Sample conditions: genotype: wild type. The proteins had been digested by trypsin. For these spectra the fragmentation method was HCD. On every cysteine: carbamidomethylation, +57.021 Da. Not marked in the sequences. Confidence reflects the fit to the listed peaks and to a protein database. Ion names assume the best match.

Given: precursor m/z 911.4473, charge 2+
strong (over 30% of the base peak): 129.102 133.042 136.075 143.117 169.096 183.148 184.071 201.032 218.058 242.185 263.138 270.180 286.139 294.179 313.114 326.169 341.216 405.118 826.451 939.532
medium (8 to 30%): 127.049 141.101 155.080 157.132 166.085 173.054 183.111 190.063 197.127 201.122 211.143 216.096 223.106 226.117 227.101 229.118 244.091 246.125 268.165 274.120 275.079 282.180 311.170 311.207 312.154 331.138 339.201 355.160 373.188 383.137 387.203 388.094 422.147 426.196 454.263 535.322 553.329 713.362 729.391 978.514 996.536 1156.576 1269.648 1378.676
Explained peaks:
- y1 +F, 166.085
- y2 +G, 223.106
- y3 +C, 383.137
- y12, 1378.676
- b2 +ID, 229.118
- b3 +G, 286.139
- b10, 996.536
- b11 +C, 1156.576
- b12 +L, 1269.648
- y4-H2O, 422.147
- b5-H2O, 426.196
- b10-H2O, 978.514
- a2, 201.122
- immonium C(cam), 133.042
Shortlist:
1. IDGASPLDKVCLIGCGF (99%)
Backbone bonds with an ion: 9 of 16; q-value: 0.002; Neutral mass: 1820.880 Da